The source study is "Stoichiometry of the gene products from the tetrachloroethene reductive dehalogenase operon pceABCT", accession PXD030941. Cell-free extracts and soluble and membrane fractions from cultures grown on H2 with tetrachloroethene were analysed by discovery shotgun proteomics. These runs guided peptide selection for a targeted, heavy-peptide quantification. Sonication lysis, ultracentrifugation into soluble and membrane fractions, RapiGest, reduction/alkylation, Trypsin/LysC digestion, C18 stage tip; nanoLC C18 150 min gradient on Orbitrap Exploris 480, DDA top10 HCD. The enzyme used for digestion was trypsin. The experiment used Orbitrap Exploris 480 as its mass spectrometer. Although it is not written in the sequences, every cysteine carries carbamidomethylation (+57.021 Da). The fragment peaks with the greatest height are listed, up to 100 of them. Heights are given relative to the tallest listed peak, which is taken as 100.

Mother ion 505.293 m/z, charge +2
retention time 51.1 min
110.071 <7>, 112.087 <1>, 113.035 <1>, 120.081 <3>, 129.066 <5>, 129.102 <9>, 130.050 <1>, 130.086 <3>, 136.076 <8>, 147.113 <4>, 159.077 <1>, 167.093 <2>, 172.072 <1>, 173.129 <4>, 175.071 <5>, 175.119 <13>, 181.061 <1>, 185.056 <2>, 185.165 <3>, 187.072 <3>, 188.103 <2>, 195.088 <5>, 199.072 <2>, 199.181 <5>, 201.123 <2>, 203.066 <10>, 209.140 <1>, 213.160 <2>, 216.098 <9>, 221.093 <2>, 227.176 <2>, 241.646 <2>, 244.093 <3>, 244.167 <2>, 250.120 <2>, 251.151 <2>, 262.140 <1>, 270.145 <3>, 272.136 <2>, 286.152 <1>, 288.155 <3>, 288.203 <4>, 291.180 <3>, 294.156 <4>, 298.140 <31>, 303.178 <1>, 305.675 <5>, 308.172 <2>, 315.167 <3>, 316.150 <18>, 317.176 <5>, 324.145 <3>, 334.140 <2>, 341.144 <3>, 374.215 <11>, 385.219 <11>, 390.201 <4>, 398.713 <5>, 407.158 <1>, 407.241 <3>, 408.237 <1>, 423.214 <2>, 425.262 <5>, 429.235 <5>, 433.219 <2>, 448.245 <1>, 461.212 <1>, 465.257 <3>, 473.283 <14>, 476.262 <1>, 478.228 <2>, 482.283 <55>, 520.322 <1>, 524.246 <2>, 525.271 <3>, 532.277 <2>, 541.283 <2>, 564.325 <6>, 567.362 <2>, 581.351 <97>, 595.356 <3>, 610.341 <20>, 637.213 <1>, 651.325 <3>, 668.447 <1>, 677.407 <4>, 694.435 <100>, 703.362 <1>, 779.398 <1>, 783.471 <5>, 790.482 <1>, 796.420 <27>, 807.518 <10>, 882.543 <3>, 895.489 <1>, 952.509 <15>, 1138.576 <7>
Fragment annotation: 110.071 = immonium H, 112.087 = immonium R-NH3, 167.093 = internal GH-CO, 173.129 = internal SI-CO, 175.071 = a2, 175.119 = y1, 185.056 = b2-H2O, 185.165 = internal IV-CO, 195.088 = internal GH, 199.181 = internal II-CO, 201.123 = internal SI, 203.066 = b2, 213.160 = internal IV, 227.176 = internal II, 241.646 = y4++, 251.151 = internal HL, 288.155 = a3, 288.203 = y2, 291.180 = y5++, 294.156 = internal VGH, 298.140 = b3-H2O, 308.172 = internal GHL, 316.150 = b3, 407.241 = internal IVGH, 408.237 = y3-NH3, 425.262 = y3, 429.235 = b4, 465.257 = y4-NH3, 482.283 = y4, 564.325 = y5-NH3, 581.351 = y5, 677.407 = y6-NH3, 694.435 = y6, 807.518 = y7
Proposed peptide: DSIIVGHLR
How sure: 99%
Alternatives: none
Elemental formula: C44H76N14O13; Monoisotopic mass: 1008.5716 Da; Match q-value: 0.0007; Order not shown by the fragments: D1-S2